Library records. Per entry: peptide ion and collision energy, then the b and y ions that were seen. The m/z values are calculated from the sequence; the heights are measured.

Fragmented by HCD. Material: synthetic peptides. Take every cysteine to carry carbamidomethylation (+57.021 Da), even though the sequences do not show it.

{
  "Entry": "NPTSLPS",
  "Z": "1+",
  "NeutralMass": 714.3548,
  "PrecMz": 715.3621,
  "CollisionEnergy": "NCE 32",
  "mass_to_charge": [203.103, 212.103, 313.151, 316.187, 400.183, 513.267, 601.319],
  "y": [71, 100, 33, 21, 60, 29, 6],
  "label": ["y2", "b2", "b3", "y3", "b4", "b5", "y6"]
}

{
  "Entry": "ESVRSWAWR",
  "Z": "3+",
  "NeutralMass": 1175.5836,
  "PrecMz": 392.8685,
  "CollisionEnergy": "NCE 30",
  "mass_to_charge": [175.119, 216.621, 361.198, 431.228, 432.235, 472.251, 480.762, 524.278, 618.315, 705.347],
  "y": [39, 3, 53, 35, 100, 2, 19, 25, 8, 11],
  "label": ["y1", "y3²⁺", "y2", "y6²⁺", "y3", "b4", "y7²⁺", "y8²⁺", "y4", "y5"]
}

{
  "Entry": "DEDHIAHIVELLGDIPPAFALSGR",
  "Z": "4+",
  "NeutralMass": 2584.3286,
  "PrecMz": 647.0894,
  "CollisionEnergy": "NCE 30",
  "mass_to_charge": [232.140, 319.172, 409.675, 409.730, 432.257, 458.256, 466.217, 497.163, 503.294, 515.751, 580.273, 610.247, 636.815, 650.362, 681.284, 693.357, 721.399, 721.867, 779.381, 818.452, 835.923, 915.505, 931.427, 1030.495, 1159.538, 1272.622, 1557.754],
  "y": [1, 4, 2, 11, 8, 100, 5, 2, 11, 6, 53, 3, 48, 14, 2, 14, 11, 8, 74, 54, 6, 17, 6, 6, 6, 3, 3],
  "label": ["y2", "y3", "b7²⁺", "y8²⁺", "y4", "y9²⁺", "b8²⁺", "b4", "y5", "b9²⁺", "b10²⁺", "b5", "b11²⁺", "y6", "b6", "b12²⁺", "y7", "b13²⁺", "b14²⁺", "y8", "b15²⁺", "y9", "b8", "b9", "b10", "b11", "b14"]
}

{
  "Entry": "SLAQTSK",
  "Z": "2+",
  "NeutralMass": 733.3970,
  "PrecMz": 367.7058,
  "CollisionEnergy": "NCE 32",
  "mass_to_charge": [147.113, 201.123, 234.145, 272.160, 335.193, 463.251, 534.288, 647.372],
  "y": [16, 24, 29, 1, 52, 11, 100, 5],
  "label": ["y1", "b2", "y2", "b3", "y3", "y4", "y5", "y6"]
}

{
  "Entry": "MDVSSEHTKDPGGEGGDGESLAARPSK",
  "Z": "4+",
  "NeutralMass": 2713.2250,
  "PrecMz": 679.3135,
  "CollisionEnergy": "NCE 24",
  "mass_to_charge": [147.113, 247.075, 315.190, 331.198, 346.143, 371.732, 415.248, 433.175, 487.299, 508.229, 508.280, 528.925, 558.336, 565.743, 567.268, 586.241, 594.304, 609.966, 614.269, 622.815, 629.255, 629.373, 642.780, 643.648, 649.250, 658.266, 671.291, 687.336, 689.335, 715.847, 719.639, 732.349, 735.812, 742.457, 744.358, 761.360, 764.323, 786.309, 790.370, 792.884, 795.352, 823.393, 829.489, 850.347, 850.398, 856.714, 861.735, 878.858, 887.356, 914.445, 943.379, 964.969, 986.895, 1015.451, 1015.553, 1043.437, 1130.478],
  "y": [4, 82, 9, 12, 26, 11, 27, 7, 7, 5, 14, 92, 31, 50, 12, 3, 4, 9, 7, 24, 7, 64, 8, 15, 3, 8, 8, 7, 22, 16, 1, 9, 12, 14, 19, 27, 1, 5, 100, 84, 9, 78, 12, 4, 11, 5, 85, 7, 4, 3, 20, 1, 24, 4, 3, 5, 20],
  "label": ["y1", "b2", "y6²⁺", "y3", "b3", "y7²⁺", "y8²⁺", "b4", "y4", "b9²⁺", "y10²⁺", "y17³⁺", "y5", "b10²⁺", "y18³⁺", "b18³⁺", "y12²⁺", "y19³⁺", "b11²⁺", "y13²⁺", "b19³⁺", "y6", "b12²⁺", "y20³⁺", "b6", "b20³⁺", "b13²⁺", "y14²⁺", "y21³⁺", "y15²⁺", "b22³⁺", "y22³⁺", "b14²⁺", "y7", "y16²⁺", "y23³⁺", "b15²⁺", "b7", "y24³⁺", "y17²⁺", "b24³⁺", "y25³⁺", "y8", "b17²⁺", "y18²⁺", "b26³⁺", "y26³⁺", "b18²⁺", "b8", "y19²⁺", "b19²⁺", "y20²⁺", "b20²⁺", "b9", "y10", "b21²⁺", "b10"]
}

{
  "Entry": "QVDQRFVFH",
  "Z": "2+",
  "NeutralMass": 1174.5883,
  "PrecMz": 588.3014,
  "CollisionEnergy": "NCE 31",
  "mass_to_charge": [156.077, 228.134, 303.145, 343.161, 387.698, 402.214, 417.224, 437.233, 474.738, 510.767, 524.272, 549.282, 627.321, 705.383, 774.389, 833.442, 873.458, 948.469, 1020.526, 1047.537],
  "y": [100, 4, 33, 2, 2, 3, 15, 2, 2, 4, 3, 3, 2, 2, 4, 10, 16, 20, 30, 4],
  "label": ["y1", "b2", "y2", "b3", "b6²⁺", "y3", "y6²⁺", "b7²⁺", "y7²⁺", "b8²⁺", "y8²⁺", "y4", "b5", "y5", "b6", "y6", "b7", "y7", "b8", "y8"]
}

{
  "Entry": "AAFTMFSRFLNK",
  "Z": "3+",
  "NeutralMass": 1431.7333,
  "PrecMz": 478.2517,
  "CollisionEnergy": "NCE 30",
  "mass_to_charge": [143.081, 147.113, 261.156, 290.150, 374.240, 391.198, 456.259, 521.308, 521.779, 572.303, 645.837, 677.409, 681.355, 764.441, 911.510, 1042.550, 1143.598],
  "y": [44, 27, 28, 3, 3, 3, 23, 3, 55, 100, 90, 4, 23, 23, 48, 25, 11],
  "label": ["b2", "y1", "y2", "b3", "y3", "b4", "y7²⁺", "y4", "y8²⁺", "y9²⁺", "y10²⁺", "y5", "y11²⁺", "y6", "y7", "y8", "y9"]
}

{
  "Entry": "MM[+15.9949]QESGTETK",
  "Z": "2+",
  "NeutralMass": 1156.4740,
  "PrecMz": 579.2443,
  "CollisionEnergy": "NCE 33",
  "mass_to_charge": [147.113, 248.160, 279.083, 377.203, 407.142, 513.724, 535.272, 622.304, 751.347, 879.405, 1026.441],
  "y": [23, 42, 68, 12, 17, 31, 16, 67, 66, 100, 20],
  "label": ["y1", "y2", "b2", "y3", "b3", "y9²⁺", "y5", "y6", "y7", "y8", "y9"]
}

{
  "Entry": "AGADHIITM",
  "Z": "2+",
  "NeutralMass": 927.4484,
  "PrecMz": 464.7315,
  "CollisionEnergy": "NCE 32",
  "mass_to_charge": [129.066, 150.058, 200.103, 251.106, 283.140, 315.130, 390.206, 452.189, 565.273, 678.357, 779.405, 857.419],
  "y": [12, 100, 2, 72, 3, 2, 4, 60, 99, 41, 8, 3],
  "label": ["b2", "y1", "b3", "y2", "b6²⁺", "b4", "b8²⁺", "b5", "b6", "b7", "b8", "y8"]
}